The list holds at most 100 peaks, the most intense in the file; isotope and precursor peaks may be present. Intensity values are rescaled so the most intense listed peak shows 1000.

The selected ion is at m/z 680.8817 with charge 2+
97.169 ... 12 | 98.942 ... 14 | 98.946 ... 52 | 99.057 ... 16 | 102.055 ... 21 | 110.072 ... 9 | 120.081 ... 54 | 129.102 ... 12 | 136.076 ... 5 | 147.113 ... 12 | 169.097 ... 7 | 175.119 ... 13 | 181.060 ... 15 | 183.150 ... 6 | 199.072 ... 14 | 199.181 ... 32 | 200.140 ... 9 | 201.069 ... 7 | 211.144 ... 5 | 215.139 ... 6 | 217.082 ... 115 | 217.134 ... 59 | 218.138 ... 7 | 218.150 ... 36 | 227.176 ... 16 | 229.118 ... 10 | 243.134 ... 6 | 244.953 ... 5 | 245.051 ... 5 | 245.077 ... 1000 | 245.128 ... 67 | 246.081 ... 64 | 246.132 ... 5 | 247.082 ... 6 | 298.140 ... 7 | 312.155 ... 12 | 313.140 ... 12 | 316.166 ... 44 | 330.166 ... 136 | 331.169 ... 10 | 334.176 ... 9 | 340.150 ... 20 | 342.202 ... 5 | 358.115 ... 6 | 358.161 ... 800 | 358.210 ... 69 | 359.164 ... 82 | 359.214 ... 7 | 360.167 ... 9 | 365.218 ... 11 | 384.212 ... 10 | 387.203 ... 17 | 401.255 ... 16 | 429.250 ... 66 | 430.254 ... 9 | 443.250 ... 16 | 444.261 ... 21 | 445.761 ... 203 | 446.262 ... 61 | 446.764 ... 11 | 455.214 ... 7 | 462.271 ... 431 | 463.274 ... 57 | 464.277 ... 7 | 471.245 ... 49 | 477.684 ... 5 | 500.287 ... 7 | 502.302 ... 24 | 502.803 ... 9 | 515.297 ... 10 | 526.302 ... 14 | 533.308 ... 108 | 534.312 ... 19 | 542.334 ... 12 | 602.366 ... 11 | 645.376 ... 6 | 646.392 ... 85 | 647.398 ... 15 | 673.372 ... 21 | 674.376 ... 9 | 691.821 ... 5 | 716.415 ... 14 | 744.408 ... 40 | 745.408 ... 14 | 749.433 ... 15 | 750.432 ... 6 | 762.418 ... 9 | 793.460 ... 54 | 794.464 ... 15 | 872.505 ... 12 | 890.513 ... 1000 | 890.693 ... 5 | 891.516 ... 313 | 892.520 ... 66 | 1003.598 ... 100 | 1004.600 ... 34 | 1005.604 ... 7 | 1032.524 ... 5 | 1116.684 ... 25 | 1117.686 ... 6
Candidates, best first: {"DEIIPFLAPFAK": "secure, 99%"}
Monoisotopic mass: 1359.7438 Da; Mass error: +3.7 ppm; Explained intensity: 93%; Bond coverage: 10 of 11; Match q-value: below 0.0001; Observed mass: 1359.749 Da; Order not fixed by the main ion series: D1-E2
Peak assignments: 147.113 = y1+ +K; 218.150 = y2+ +A; 365.218 = y3+ +F; 462.271 = y4+ +P; 533.308 = y5+ +A; 646.392 = y6+ +L; 793.460 = y7+ +F; 890.513 = y8+ +P; 445.761 = y8++; 1003.598 = y9+ +I; 502.302 = y9++; 1116.684 = y10+ +I; 245.077 = b2+ +DE; 358.161 = b3+ +I; 471.245 = b4+ +I; 129.102 = y1-H2O+; 200.140 = y2-H2O+; 444.261 = y4-H2O+; 340.150 = b3-H2O+; 217.082 = a2+; 330.166 = a3+; 443.250 = a4+; 169.097 = int. AP; 183.150 = int. IP-CO; 199.181 = int. II-CO; 211.144 = int. IP; 215.139 = int. EI-CO; 217.134 = int. PF-CO; 227.176 = int. II; 243.134 = int. EI; 245.128 = int. PF; 316.166 = int. APF; 358.210 = int. IPF; 387.203 = int. APFA; 429.250 = int. PFLA; 526.302 = int. PFLAP; 673.372 = int. PFLAPF; 102.055 = imm. E; 120.081 = imm. F; 218.138 = int. PF-CO iso1; 246.081 = b2+ iso1; 246.132 = int. PF iso1; 247.082 = b2+ iso2; 331.169 = a3+ iso1; 359.164 = b3+ iso1; 359.214 = int. IPF iso1; 360.167 = b3+ iso2; 430.254 = int. PFLA iso1; 446.262 = y8++ iso1; 446.764 = y8++ iso2; 463.274 = y4+ iso1; 464.277 = y4+ iso2; 502.803 = y9++ iso1; 534.312 = y5+ iso1; 647.398 = y6+ iso1; 674.376 = int. PFLAPF iso1; 794.464 = y7+ iso1; 891.516 = y8+ iso1; 892.520 = y8+ iso2; 1004.600 = y9+ iso1; 1005.604 = y9+ iso2; 1117.686 = y10+ iso1

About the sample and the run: Organism: Drosophila melanogaster. The sample: strain: S2R+; material: cells; genotype: control knockdown (lacZ dsRNA). Digestion protease: trypsin. Peptides were fragmented with HCD and the spectra were recorded on Q Exactive Plus.